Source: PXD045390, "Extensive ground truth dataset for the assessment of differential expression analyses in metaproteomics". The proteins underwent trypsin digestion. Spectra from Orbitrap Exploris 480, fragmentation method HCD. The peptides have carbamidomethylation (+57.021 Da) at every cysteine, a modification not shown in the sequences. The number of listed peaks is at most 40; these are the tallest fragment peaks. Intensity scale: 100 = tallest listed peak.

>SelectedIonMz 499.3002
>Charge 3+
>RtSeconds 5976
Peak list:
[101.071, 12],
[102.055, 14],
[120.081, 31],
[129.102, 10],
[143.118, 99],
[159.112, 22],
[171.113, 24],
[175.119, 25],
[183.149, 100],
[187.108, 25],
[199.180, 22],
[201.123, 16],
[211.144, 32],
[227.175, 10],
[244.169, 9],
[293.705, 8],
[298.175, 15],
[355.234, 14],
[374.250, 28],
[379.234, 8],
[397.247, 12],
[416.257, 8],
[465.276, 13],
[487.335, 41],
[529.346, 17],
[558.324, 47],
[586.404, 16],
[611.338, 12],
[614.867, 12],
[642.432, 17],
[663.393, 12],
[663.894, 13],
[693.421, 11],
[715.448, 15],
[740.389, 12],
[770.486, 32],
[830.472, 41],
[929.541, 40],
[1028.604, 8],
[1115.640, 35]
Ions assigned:
- y1 +R, 175.12
- y3 +AK, 374.25
- y4 +I, 487.34
- y4 2+, 244.17
- y5 +V, 586.40
- y5 2+, 293.71
- y6 +E, 715.45
- y7 +D, 830.47
- y8 +V, 929.54
- y8 2+, 465.28
- y9 +V, 1028.60
- y10 +S, 1115.64
- y10 2+, 558.32
- y11 2+ +I, 614.87
- y12 2+ +P, 663.39
- b2 +GL, 171.11
- a2, 143.12
- internal SV-CO, 159.11
- internal LP-CO, 183.15
- internal SV, 187.11
- internal IS, 201.12
- internal LP, 211.14
- internal PIS, 298.18
- internal PISV, 397.25
- internal PISVVD, 611.34
- imm E, 102.06
- y12 2+ 13C, 663.89
Candidate: GLPISVVDEVIAKR
Chance of being right: 50%
Also possible: GLPLSVVDEVIAKR (50%)
The I/L forms fit the peaks equally well.